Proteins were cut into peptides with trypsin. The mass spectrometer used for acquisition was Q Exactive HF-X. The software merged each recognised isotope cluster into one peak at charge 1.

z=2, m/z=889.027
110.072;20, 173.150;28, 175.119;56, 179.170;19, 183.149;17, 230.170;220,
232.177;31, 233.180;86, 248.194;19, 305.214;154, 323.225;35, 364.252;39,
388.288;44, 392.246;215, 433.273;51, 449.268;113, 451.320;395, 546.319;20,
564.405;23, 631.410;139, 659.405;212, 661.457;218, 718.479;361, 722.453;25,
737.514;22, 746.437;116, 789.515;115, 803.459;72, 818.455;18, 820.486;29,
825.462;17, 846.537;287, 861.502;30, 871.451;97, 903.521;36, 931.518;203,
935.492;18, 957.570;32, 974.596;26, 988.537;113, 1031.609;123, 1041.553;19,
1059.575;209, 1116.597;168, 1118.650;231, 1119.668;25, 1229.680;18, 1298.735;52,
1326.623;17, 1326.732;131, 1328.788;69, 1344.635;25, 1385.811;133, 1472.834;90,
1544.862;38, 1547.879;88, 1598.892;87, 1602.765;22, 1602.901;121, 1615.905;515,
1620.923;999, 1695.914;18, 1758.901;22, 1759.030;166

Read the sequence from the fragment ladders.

With m/z 889.027 and charge 2+, the precursor has a neutral mass of 1776.039 Da.

For the y series, read from the C-terminus and start from water plus a proton (19.018):
y1 451.320: +432.302 = K(+304.21)
y2 564.405: +113.085 = L/I
y3 661.457: +97.052 = P
y4 718.479: +57.022 = G
y5 789.515: +71.036 = A
y6 846.537: +57.022 = G
y7 974.596: +128.059 = Q
y8 1031.609: +57.013 = G
y9 1118.650: +87.041 = S
y11 1328.788: +210.138 = maybe L/I + P; order not shown
y12 1385.811: +57.023 = G
Last y -> MH+ (whole peptide): 391.24 = S with the terminal +304.21

The b-ion series, read from the N-terminus, with a start of 1.007 (one proton):
b1 392.246: +391.239 = S with the terminal +304.21
b2 449.268: +57.022 = G
b3 546.319: +97.051 = P
b4 659.405: +113.086 = L/I
b5 746.437: +87.032 = S
b6 803.459: +57.022 = G
b7 931.518: +128.059 = Q
b8 988.537: +57.019 = G
b9 1059.575: +71.038 = A
b10 1116.597: +57.022 = G
b12 1326.732: +210.135 = maybe L/I + P; order not shown
Step from the final b ion to the whole peptide (MH+ - H2O): 432.30 = K(+304.21)

Peptide matched to the spectrum: (tmtpro)-SGPISGQGAGPLK(tmtpro), computed mass 1776.039 Da. The ladders do not distinguish L from I.

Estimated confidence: 99%
Fragment matches: 451.320 y1+, 718.479 y4+, 846.537 y6+, 1118.650 y9+, 661.457 y3+, 392.246 b1+, 659.405 b4+, 1059.575 b9+, 931.518 b7+, 1116.597 b10+, 305.214 cleaved tag, 631.410 a4+, 1385.811 y12+, 1326.732 b12+, 1031.609 y8+, 746.437 b5+, 789.515 y5+, 449.268 b2+, 988.537 b8+, 803.459 b6+, 1328.788 y11+, 1298.735 a12+, 364.252 a1+, 903.521 a7+, 957.570 y7-NH3+, 974.596 y7+, 564.405 y2+, 546.319 b3+